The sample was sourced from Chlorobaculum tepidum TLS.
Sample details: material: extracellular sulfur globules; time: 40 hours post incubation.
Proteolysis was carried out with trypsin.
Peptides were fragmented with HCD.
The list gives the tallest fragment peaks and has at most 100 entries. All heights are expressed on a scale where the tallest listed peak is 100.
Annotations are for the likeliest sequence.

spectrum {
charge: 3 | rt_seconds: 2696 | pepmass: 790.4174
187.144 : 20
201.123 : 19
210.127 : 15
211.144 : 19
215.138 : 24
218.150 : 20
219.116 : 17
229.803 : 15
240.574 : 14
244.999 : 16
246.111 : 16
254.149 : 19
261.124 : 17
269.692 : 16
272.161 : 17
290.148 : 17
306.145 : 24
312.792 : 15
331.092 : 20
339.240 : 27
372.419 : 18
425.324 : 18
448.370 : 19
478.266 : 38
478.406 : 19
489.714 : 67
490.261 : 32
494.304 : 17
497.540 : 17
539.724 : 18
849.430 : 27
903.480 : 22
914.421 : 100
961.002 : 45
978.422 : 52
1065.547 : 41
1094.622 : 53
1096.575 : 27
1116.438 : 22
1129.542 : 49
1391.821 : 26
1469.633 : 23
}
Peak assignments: 290.148: y2 +DR | 490.261: y4 +VT | 978.422: y8 | 489.714: y8 2+ | 272.161: b3 +IGT | 1094.622: b10 | 1391.821: b13 +ILA | 914.421: y8-CH4SO | 254.149: b3-H2O
Leading candidate: IGTIDIDRPIILAPM[Oxidation]EDVTDR 0.90
Formula: C102H173N27O35S | Theoretical neutral mass: 2368.2308 Da | Explained intensity: 34% | Bonds covered: 5 of 20 | Organism: Chlorobaculum tepidum | Measured neutral mass: 2368.230 Da | Order taken from the database: I1-T3, I4-I10, I11-A13, P14-D17, V18-T19, D20-R21